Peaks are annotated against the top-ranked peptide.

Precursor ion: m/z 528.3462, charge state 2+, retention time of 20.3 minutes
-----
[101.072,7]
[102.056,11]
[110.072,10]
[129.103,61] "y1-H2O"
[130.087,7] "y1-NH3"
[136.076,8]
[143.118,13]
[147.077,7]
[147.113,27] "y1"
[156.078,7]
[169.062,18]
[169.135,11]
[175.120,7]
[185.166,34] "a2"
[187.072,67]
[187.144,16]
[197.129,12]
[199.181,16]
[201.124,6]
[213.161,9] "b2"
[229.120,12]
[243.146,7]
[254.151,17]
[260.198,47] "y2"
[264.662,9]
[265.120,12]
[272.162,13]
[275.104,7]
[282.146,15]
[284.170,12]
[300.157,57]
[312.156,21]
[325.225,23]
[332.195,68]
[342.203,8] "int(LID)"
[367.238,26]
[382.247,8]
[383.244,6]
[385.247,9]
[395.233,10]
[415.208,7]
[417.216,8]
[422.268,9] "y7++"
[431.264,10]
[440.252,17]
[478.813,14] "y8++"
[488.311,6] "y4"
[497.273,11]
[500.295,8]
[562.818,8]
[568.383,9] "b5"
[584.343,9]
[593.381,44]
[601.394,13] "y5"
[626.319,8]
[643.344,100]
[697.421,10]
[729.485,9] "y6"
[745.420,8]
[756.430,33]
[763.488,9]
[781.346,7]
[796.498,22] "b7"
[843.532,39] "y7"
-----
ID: VINKLIDIK [almost certain]
Mods: none
Formula: C49H90N12O13
Calculated mass: 1054.6750 Da
Error: +2.7 ppm
Explained intensity: 27%
Cleavages seen: 7 of 8
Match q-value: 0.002
Neutral mass: 1054.678 Da
Residues whose order the peaks leave open: I6-D7

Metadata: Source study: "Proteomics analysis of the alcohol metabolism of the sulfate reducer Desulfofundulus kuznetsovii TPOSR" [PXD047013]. Sampled organism(s): Desulfofundulus sp. TPOSR. Digestion: trypsin. Instrument = Orbitrap Exploris 480; fragmentation = HCD.